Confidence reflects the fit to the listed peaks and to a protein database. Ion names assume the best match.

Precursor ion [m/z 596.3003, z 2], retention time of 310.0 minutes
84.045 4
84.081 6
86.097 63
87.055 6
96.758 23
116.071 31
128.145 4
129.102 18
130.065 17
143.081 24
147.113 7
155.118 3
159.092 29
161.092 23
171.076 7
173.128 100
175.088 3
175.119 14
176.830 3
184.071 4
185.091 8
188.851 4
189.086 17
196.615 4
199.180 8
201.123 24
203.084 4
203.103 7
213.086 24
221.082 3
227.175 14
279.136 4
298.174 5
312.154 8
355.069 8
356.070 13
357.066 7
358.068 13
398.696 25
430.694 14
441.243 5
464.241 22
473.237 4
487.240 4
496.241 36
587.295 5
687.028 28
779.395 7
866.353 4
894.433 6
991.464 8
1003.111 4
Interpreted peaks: [(84.081, "immonium K-NH3"), (86.097, "immonium L/I"), (173.128, "a2"), (201.123, "b2"), (279.136, "y2"), (298.174, "b3"), (312.154, "internal PDV"), (464.241, "y9-CH4SO(2+)"), (487.240, "y9-H2O(2+)"), (496.241, "y9(2+)"), (587.295, "parent-H2O(2+)"), (779.395, "y7"), (894.433, "y8"), (991.464, "y9")]
Peptide: SLPDVKSADM(+15.99)L [highly likely, 90%]
Modified residues: oxidation on M10 | Backbone bonds with an ion: 4 of 10 | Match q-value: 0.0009 | From protein: D-3-phosphoglycerate dehydrogenase (TRIADDRAFT_37449, B3RTC6) | Position in protein: 510-520

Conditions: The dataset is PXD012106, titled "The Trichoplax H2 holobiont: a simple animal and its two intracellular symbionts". Sampled organism(s): Trichoplax sp. H2. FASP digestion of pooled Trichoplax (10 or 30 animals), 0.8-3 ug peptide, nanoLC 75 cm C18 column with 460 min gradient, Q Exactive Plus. Digestion enzyme: trypsin. The technique used to fragment the peptides was HCD.